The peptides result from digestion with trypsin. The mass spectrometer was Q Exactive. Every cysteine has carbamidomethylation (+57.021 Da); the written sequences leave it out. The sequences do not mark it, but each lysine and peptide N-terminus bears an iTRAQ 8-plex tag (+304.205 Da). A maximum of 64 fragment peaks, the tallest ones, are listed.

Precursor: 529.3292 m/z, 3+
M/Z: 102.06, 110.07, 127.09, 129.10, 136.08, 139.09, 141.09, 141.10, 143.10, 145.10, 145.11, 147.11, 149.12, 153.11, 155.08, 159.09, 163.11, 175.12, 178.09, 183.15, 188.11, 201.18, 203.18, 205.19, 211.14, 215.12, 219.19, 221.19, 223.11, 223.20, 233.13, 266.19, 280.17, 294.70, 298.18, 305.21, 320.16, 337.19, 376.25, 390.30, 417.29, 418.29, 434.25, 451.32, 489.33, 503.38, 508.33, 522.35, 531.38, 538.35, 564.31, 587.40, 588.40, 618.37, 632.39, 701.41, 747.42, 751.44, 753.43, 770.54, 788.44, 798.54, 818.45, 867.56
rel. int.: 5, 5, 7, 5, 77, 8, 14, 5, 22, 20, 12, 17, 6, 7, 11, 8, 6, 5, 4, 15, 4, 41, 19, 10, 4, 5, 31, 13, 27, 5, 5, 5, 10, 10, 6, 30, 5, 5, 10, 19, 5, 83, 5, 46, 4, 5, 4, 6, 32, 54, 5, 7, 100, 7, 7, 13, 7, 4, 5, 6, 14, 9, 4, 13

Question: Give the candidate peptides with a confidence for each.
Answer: ILGPLSYSK
Estimated confidence: confident, 99%

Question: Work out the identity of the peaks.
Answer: {"127.09": "internal GP-CO", "136.08": "Imm-Y", "155.08": "internal GP", "183.15": "internal PL-CO", "211.14": "internal PL", "280.17": "internal PLS-H2O", "298.18": "internal PLS", "305.21": "intact tag", "390.30": "a1", "418.29": "b1", "451.32": "y1", "503.38": "a2", "531.38": "b2", "538.35": "y2", "588.40": "b3", "701.41": "y3", "770.54": "a5", "788.44": "y4", "798.54": "b5", "867.56": "b6-H2O"}

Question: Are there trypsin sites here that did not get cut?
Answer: The peptide contains none.